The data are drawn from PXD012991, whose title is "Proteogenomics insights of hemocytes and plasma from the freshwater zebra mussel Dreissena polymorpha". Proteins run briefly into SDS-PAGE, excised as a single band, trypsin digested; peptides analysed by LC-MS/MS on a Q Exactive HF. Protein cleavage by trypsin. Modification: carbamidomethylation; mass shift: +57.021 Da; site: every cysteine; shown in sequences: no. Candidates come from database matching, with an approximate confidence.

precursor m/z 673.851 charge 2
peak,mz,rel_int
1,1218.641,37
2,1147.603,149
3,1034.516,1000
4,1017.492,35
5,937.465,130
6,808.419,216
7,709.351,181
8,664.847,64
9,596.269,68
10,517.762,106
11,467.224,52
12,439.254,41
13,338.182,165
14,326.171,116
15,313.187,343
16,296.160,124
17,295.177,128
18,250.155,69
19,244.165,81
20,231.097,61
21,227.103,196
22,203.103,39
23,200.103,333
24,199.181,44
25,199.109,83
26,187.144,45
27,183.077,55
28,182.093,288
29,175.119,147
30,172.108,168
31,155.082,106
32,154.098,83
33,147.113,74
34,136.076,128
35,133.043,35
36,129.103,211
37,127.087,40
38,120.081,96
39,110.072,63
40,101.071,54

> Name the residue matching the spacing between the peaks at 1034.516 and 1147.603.
gap=113.087; residue=leucine or isoleucine (L/I); residue mass=113.084

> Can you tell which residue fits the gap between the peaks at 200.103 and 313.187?
The spacing of 113.084 matches leucine or isoleucine (L/I), whose residue mass is 113.084.

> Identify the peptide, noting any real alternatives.
1. QALPEVLEEYR (prob. 99%)

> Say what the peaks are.
y(1)	175.119
y(2)	338.182
y(3)	467.224
y(4)	596.269
y(5)	709.351
y(6)	808.419
y(7)	937.465
y(8)	1034.516
y(8)++	517.762
y(9)	1147.603
y(10)	1218.641
b(2)	200.103
b(3)	313.187
y(8)-NH3	1017.492
b(2)-H2O	182.093
b(2)-NH3	183.077
b(3)-H2O	295.177
b(3)-NH3	296.160
a(1)	101.071
a(2)	172.108
precursor-H2O++	664.847
int. PE-CO	199.109
int. PE	227.103
int. PEV	326.171
int. LPEV	439.254
Imm-Y	136.076

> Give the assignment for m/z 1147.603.
The ion observed at m/z 1147.603 is y(9). It represents the last 9 residues (LPEVLEEYR), charge 1+.

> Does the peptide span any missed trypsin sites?
No, none.

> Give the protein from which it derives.
formyltetrahydrofolate dehydrogenase (DPMN_000340, A0A9D4RPE9), residues 343 to 353.